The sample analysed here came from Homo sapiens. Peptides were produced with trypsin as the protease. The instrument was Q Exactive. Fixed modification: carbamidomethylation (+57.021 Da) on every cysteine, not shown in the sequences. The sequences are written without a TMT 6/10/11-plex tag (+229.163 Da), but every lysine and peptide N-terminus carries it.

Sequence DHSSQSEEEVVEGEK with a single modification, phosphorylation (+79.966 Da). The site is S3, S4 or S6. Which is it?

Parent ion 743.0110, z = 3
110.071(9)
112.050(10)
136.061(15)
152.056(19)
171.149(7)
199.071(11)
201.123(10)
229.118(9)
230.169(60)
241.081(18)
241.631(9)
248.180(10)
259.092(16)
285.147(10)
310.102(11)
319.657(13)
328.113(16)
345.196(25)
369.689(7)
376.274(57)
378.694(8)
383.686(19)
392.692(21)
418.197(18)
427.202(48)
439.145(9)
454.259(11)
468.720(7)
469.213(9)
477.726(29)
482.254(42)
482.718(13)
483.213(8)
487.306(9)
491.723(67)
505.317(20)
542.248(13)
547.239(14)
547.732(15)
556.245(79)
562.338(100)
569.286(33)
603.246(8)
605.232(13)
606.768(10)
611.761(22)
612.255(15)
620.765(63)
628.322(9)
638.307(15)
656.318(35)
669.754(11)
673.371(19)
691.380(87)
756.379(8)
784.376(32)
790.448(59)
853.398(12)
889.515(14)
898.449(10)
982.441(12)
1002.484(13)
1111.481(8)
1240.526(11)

Modified at S6: DHSSQS(ph)EEEVVEGEK. b5++ at 392.692, b4+ at 656.318 and b5+ at 784.376 can be explained by S6 but not by S4. A modification at S6 accounts for b3+ at 569.286, b4+ at 656.318 and b5+ at 784.376, whereas one at S3 does not.

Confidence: very high
Fragment matches: 110.071 -> imm(H) | 201.123 -> int(EV-CO) | 229.118 -> int(EV) | 230.169 -> cleaved tag | 241.081 -> int(EE-H2O) | 241.631 -> b2++ | 259.092 -> int(EE) | 285.147 -> b3++ | 319.657 -> b4-H2O++ | 345.196 -> b1+ | 376.274 -> y1+ | 383.686 -> b5-H2O++ | 392.692 -> b5++ | 427.202 -> b6-H3PO4++ | 454.259 -> a2+ | 482.254 -> b2+ | 487.306 -> y2-H2O+ | 491.723 -> b7-H3PO4++ | 505.317 -> y2+ | 556.245 -> b8-H3PO4++ | 562.338 -> y3+ | 569.286 -> b3+ | 605.232 -> b8++ | 620.765 -> b9-H3PO4++ | 628.322 -> a4+ | 638.307 -> b4-H2O+ | 656.318 -> b4+ | 669.754 -> b9++ | 673.371 -> y4-H2O+ | 691.380 -> y4+ | 756.379 -> a5+ | 784.376 -> b5+ | 790.448 -> y5+ | 853.398 -> b6-H3PO4+ | 889.515 -> y6+ | 982.441 -> b7-H3PO4+ | 1111.481 -> b8-H3PO4+ | 1240.526 -> b9-H3PO4+